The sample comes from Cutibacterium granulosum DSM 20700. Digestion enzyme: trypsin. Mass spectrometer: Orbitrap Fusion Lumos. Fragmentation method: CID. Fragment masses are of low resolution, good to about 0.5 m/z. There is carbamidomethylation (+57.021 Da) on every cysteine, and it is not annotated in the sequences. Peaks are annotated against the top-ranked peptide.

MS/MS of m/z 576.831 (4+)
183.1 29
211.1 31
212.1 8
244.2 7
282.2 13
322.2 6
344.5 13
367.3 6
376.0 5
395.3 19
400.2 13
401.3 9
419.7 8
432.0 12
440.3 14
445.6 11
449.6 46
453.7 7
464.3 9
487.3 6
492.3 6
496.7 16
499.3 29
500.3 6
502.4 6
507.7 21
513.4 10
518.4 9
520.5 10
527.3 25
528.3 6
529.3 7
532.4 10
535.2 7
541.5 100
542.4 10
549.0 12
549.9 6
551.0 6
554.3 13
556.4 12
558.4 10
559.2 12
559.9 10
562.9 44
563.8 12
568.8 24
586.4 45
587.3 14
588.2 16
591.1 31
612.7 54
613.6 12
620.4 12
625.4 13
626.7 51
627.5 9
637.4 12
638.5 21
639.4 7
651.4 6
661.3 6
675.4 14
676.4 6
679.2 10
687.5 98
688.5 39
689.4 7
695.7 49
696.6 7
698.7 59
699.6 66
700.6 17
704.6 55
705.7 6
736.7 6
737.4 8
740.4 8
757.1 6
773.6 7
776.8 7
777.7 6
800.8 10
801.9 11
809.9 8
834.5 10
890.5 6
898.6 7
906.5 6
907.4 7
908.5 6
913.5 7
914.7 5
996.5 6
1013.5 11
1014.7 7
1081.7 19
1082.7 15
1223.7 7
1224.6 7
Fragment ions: 244.2 is y2, 400.2 is y3, 499.3 is y4, 586.4 is y5, 687.5 is y6, 344.5 is y6^2, 449.6 is y8^2, 1081.7 is y10, 541.5 is y10^2, 591.1 is y11^2, 626.7 is y12^2, 757.1 is y14^2, 834.5 is y16^2, 637.4 is y18^3, 675.4 is y19^3, 698.7 is y20^3, 211.1 is b2, 282.2 is b3, 395.3 is b4, 638.5 is b6, 906.5 is b9, 527.3 is b10^2, 562.9 is b11^2, 1223.7 is b12, 612.7 is b12^2, 704.6 is b14^2, 620.4 is b6-H2O, 183.1 is a2, 367.3 is a4, 500.3 is y4 isotope, 587.3 is y5 isotope, 639.4 is b6 isotope, 688.5 is y6 isotope, 1082.7 is y10 isotope, 1224.6 is b12 isotope
First choice: PLALKDPGNFAVPSPITSVRPK
Confidence in the match: 99%
Mods: none
Chemical formula: C106H174N28O29
Share of listed intensity explained: 58%
Bonds covered: 15 of 21
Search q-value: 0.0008
Observed mass: 2303.295 Da